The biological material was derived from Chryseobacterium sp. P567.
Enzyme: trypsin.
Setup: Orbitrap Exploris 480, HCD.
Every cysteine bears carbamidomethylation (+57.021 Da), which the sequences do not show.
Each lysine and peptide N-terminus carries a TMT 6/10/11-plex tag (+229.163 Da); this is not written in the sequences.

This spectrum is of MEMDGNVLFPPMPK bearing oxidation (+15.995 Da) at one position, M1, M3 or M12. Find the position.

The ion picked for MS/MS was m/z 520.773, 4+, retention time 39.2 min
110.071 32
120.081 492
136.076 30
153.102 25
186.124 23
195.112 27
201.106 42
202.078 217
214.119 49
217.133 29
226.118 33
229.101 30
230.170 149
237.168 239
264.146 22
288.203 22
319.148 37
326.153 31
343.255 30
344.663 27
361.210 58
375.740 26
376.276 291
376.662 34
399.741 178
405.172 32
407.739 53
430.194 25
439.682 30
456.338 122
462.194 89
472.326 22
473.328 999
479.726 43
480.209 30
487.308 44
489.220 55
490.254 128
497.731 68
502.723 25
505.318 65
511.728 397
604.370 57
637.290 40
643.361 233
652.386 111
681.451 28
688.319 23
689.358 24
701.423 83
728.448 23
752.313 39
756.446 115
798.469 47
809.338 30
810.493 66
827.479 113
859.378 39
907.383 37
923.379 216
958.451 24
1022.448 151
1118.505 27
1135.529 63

Result: site M3, MEM[Oxidation]DGNVLFPPMPK. b1 at 361.210 and b2 at 490.254 can be explained by M3 but not by M1. There is a fit between y5²⁺ at 399.741, b6 at 923.379 and b7 at 1022.448 and M3, and none between y5²⁺ at 399.741, b6 at 923.379 and b7 at 1022.448 and M12.

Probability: 0.99
Explained peaks: 473.328 y2, 120.081 imm. F, 376.276 y1, 237.168 y2²⁺, 923.379 b6, 399.741 y5²⁺, 1022.448 b7, 230.170 whole tag, 490.254 b2, 701.423 y4, 1135.529 b8, 361.210 b1, 604.370 y3, 214.119 int(NV), 798.469 y5, 201.106 int(PM-CO), 637.290 b3, 752.313 b4, 859.378 b6-CH4SO, 326.153 int(PPM), 809.338 b5, 229.101 int(PM), 195.112 int(PP), 1118.505 b8-NH3, 958.451 b7-CH4SO, 688.319 b4-CH4SO, 186.124 int(NV-CO)